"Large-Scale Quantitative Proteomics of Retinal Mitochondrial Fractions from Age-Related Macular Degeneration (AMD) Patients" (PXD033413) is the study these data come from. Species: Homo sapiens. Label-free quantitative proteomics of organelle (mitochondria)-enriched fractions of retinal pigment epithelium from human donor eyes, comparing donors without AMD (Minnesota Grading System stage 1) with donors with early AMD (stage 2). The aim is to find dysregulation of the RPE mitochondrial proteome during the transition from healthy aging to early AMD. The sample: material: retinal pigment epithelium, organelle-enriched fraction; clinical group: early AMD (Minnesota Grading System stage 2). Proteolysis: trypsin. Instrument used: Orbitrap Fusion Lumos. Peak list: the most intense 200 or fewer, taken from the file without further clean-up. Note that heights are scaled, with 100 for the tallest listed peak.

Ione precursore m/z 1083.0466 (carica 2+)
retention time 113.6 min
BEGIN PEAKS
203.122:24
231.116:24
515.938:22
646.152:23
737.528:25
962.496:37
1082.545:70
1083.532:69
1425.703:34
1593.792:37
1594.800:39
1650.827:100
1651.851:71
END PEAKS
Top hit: MVANVGPASYNVEETLTTLR (confidence 0.90)
Chemical formula: C93H153N25O32S | Theoretical neutral mass: 2164.0834 Da | Cleavages seen: 5 of 19 | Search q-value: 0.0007 | Protein: Kinesin-like protein KIF3B (KIF3B, O15066) | Protein positions: 313-332 | Taxon: Homo sapiens | Order not shown by the fragments: M1-V2, A3-V5, P7-A8, S9-V12, E13-R20
What each peak is:
* 962.496 = y8
* 1425.703 = y12
* 1593.792 = y14
* 1650.827 = y15
* 231.116 = b2
* 203.122 = a2
* 1594.800 = y14 iso1